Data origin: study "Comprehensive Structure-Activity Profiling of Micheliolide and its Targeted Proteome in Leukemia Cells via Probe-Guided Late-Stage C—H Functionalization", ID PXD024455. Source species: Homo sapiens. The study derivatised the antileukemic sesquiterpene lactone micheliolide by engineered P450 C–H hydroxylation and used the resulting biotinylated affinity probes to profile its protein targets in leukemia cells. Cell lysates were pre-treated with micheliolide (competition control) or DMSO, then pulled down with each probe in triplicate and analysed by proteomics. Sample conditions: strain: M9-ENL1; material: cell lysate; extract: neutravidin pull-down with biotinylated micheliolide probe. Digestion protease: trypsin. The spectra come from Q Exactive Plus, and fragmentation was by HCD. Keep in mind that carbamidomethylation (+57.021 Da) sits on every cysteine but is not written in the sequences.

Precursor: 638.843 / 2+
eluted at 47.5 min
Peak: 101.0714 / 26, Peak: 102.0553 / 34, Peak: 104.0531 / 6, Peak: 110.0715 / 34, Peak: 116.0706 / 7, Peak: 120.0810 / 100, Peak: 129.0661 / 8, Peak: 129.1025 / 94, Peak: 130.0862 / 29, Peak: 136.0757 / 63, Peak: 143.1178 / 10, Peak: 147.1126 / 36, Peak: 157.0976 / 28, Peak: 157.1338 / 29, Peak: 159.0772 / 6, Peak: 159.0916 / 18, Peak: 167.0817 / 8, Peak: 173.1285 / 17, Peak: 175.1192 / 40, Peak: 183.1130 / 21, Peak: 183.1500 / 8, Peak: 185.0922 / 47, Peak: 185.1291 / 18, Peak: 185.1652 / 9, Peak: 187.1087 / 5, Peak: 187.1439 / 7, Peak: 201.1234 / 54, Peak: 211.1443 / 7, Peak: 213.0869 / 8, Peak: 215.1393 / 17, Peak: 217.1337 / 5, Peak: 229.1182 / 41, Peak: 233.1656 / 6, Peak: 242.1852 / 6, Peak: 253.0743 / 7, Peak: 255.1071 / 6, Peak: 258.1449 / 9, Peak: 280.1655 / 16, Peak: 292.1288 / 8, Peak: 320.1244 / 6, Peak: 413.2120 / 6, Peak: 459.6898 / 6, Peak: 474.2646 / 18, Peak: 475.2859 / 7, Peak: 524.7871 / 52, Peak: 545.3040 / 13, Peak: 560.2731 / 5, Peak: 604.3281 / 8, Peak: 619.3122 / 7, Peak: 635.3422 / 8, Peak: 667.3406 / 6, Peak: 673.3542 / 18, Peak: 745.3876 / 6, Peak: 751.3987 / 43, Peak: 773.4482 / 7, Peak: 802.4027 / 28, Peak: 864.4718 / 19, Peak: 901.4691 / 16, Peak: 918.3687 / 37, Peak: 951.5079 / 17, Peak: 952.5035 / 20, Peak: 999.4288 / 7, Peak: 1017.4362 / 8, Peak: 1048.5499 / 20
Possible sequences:
  LDPSIFESLQK: 99%
Theoretical neutral mass: 1275.6711 Da
Share of listed intensity explained: 49%
Bond coverage: 7 of 10
Protein match: RuvB-like 1 (RUVBL1, Q9Y265)
Location: 172-182
Taxon: Homo sapiens
Precursor neutral mass: 1275.671 Da
Residues whose order the peaks leave open: L1-D2, S8-Q10
Fragment assignments: {"147.1126": "y1", "475.2859": "y4", "604.3281": "y5", "751.3987": "y6", "864.4718": "y7", "951.5079": "y8", "524.7871": "y9²⁺", "229.1182": "b2", "673.3542": "b6", "802.4027": "b7", "129.1025": "y1-H2O", "130.0862": "y1-NH3", "258.1449": "y2-NH3", "201.1234": "a2", "101.0714": "immonium Q", "102.0553": "immonium E", "120.0810": "immonium F", "952.5035": "y8 13C"}